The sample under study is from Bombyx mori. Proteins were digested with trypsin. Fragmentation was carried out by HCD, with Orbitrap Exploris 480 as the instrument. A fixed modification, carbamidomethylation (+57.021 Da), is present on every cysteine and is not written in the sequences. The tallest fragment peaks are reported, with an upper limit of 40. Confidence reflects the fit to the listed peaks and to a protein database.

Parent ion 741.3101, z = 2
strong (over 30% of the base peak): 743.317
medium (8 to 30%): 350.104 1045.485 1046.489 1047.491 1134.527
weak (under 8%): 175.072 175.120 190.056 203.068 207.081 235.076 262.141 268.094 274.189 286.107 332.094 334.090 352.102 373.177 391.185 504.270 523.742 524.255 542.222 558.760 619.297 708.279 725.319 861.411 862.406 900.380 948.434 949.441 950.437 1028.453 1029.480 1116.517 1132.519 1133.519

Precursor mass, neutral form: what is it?
Computed: 1480.606 Da. Method: (m/z − 1.00728) × 2.

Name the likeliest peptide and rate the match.
DSM(+15.99)SPSNQDLEDK
Probability correct: 99%

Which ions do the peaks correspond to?
  262.141 y2
  391.185 y3
  504.270 y4
  619.297 y5
  948.434 y8
  1045.485 y9
  1132.519 y10
  203.068 b2
  350.104 b3
  373.177 y3-H2O
  1028.453 y9-NH3
  286.107 b3-CH4SO
  332.094 b3-H2O
  175.072 a2
  542.222 int PSNQD

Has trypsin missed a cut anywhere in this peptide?
Missed sites: 0.

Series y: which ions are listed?
y2, y3, y4, y5, y8, y9 and y10.